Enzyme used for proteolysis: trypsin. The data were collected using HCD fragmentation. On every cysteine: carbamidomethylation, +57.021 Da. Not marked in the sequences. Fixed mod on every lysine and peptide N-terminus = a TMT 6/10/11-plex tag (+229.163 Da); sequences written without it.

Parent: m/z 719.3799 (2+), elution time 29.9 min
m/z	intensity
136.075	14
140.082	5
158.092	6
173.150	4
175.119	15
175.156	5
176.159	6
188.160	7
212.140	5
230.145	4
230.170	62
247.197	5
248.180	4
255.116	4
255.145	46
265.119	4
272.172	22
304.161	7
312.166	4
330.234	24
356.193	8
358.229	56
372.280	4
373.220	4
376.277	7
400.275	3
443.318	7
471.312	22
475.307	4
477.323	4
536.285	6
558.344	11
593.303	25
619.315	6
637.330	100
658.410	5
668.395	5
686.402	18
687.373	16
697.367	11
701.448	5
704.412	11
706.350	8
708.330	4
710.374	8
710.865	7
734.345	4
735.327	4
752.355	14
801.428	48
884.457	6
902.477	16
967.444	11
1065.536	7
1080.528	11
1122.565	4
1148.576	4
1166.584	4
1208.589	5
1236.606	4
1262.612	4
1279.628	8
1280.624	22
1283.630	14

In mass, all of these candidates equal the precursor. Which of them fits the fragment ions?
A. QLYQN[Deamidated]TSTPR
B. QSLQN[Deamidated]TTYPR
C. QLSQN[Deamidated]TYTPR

Result: C, QLSQN[Deamidated]TYTPR. Matched ions (b and y): 9 for A, 12 for B and 16 for C.

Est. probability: 0.99
Peak assignments: 136.075 (immonium Y), 158.092 (y1-NH3), 175.119 (y1), 230.170 (intact tag), 255.145 (y2-NH3), 265.119 (int(TY)), 272.172 (y2), 330.234 (a1), 356.193 (y3-NH3), 358.229 (b1), 373.220 (y3), 443.318 (a2), 471.312 (b2), 536.285 (y4), 558.344 (b3), 619.315 (y5-H2O), 637.330 (y5), 658.410 (a4), 668.395 (b4-H2O), 686.402 (b4), 710.374 (prec-H2O^2), 710.865 (prec-NH3^2), 734.345 (y6-H2O), 735.327 (y6-NH3), 752.355 (y6), 801.428 (b5), 884.457 (b6-H2O), 902.477 (b6), 967.444 (y8), 1065.536 (b7), 1080.528 (y9), 1148.576 (b8-H2O), 1166.584 (b8)